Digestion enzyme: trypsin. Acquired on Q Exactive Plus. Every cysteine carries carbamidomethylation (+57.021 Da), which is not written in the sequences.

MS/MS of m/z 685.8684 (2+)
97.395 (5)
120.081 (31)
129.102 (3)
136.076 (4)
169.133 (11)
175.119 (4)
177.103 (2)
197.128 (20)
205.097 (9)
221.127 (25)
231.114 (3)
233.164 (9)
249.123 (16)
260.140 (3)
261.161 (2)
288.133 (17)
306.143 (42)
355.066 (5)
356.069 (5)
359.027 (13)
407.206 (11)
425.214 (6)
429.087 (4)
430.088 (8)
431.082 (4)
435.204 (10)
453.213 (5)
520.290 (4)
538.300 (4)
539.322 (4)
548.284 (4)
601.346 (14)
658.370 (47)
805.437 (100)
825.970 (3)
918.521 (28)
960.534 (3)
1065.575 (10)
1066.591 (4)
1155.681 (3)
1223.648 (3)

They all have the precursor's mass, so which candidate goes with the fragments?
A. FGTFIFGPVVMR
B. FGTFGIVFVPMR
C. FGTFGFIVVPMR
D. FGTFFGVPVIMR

The peptide is FGTFIFGPVVMR (A). Matched b and y ion counts: 10 for A, 7 for B, 8 for C and 7 for D.

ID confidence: high, 99%
Annotation:
ion	m/z
Imm-F	120.08
int. PV-CO	169.13
y1	175.12
a2	177.10
int. PV	197.13
b2	205.10
int. TF-CO	221.13
int. VM	231.11
int. FI-CO	233.16
int. TF	249.12
int. FI	261.16
b3-H2O	288.13
b3	306.14
a4	425.21
b4-H2O	435.20
b4	453.21
b5-H2O	548.28
y5	601.35
y6	658.37
y7	805.44
y8	918.52
b10	1065.58
y11	1223.65